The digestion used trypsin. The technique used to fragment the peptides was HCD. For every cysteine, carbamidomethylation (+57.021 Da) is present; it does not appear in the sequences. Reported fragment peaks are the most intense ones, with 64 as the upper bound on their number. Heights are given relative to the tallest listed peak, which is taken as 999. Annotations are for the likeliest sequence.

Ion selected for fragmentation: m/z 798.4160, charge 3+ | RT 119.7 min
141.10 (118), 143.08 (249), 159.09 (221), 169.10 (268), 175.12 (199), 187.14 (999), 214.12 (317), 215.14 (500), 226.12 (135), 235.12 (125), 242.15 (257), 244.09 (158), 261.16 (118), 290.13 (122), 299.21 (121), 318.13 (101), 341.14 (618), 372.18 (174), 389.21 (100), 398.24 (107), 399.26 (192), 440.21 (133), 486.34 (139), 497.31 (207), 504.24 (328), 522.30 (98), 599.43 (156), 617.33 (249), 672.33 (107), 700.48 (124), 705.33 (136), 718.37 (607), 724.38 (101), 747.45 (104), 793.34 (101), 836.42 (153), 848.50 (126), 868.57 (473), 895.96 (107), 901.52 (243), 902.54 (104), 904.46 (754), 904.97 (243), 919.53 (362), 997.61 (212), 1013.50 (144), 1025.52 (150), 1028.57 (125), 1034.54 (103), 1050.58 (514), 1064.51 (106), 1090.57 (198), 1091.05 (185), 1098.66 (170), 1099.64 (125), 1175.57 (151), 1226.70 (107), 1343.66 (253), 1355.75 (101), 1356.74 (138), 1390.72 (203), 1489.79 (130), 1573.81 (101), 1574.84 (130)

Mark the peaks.
141.10	internal PA-CO
143.08	b2
159.09	imm. W
169.10	internal PA
187.14	internal TI-CO
214.12	b3
215.14	internal TI
226.12	internal PAG
244.09	internal DQ
261.16	y2
341.14	internal PAGD
372.18	y3-NH3
389.21	y3
398.24	b5
440.21	internal PAGDV
497.31	b6
504.24	y4
617.33	y5
672.33	y12++
718.37	y6
747.45	b8
848.50	b9
901.52	b10-H2O
904.46	y7
919.53	b10
1025.52	y19-NH3++
1050.58	b11
1090.57	y20++
1175.57	y10
1343.66	y12
1390.72	b15
1489.79	b16

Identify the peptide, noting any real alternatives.
AAAIAVIHTAMPAGDVWTIDQNK
Conf.: 99%